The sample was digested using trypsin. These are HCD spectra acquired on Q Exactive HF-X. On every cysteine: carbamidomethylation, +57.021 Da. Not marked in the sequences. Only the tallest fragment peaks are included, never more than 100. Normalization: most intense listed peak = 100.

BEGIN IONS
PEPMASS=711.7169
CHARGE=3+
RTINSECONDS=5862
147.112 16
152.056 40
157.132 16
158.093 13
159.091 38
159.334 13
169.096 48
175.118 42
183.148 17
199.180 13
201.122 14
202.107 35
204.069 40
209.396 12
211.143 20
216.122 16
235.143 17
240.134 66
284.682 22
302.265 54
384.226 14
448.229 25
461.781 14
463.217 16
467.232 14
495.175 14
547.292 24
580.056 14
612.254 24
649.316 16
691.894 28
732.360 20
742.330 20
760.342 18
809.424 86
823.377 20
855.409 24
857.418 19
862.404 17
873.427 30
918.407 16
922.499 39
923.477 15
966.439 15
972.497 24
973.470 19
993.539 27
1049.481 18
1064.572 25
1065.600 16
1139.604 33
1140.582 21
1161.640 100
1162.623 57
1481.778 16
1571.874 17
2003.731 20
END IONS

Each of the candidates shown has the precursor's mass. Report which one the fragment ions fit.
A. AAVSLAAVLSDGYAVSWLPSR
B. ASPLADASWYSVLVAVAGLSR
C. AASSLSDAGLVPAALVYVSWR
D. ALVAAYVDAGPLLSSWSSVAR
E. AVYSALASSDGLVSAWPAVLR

C.

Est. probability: 0.99
Peaks accounted for:
- y1, 175.118
- y3, 448.229
- y4, 547.292
- y6, 809.424
- y7, 922.499
- y8, 993.539
- y9, 1064.572
- y10, 1161.640
- b9, 760.342
- b10, 873.427
- b11, 972.497
- b13, 1140.582
- y1-17, 158.093
- b9-18, 742.330
- b10-18, 855.409
- int(PAA), 240.134
- imm(W), 159.091